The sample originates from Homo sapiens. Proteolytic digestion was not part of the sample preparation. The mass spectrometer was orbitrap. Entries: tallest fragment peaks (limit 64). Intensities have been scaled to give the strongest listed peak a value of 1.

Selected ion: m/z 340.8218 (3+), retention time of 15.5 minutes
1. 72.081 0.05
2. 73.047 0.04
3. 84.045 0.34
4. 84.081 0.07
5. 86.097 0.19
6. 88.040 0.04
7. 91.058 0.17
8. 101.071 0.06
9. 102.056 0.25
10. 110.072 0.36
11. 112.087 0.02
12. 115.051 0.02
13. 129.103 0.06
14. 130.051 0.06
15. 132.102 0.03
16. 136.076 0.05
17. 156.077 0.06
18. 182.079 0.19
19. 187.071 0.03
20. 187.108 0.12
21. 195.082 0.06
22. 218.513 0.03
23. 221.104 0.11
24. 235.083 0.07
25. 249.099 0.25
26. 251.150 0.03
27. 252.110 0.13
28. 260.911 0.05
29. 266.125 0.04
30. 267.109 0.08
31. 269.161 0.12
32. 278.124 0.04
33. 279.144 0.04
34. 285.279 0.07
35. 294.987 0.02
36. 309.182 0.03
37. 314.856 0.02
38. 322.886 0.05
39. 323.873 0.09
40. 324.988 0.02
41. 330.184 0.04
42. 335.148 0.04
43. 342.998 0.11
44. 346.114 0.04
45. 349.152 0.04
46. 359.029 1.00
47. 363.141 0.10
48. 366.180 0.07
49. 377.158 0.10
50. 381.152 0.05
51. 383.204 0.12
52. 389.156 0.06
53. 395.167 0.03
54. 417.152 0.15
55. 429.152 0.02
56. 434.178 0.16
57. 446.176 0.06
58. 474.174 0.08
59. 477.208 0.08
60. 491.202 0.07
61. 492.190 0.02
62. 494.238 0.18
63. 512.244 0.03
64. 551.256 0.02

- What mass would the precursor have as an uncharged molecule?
  (m/z − 1.00728) × 3 = 1019.444 Da.

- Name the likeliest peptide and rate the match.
  EHQGGENHL [firm]

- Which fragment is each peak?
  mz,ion
84.045,imm(E-H2O)
86.097,imm(L/I)
101.071,imm(Q)
102.056,a1
110.072,imm(H)
132.102,y1
249.099,b2-H2O
251.150,y2-H2O
267.109,b2
269.161,y2
335.148,prec-NH3+++
363.141,internal ENH-H2O
366.180,y3-NH3
377.158,b3-H2O
381.152,internal ENH
383.204,y3
395.167,b3
434.178,b4-H2O
491.202,b5-H2O
494.238,y4-H2O
512.244,y4
551.256,y5-H2O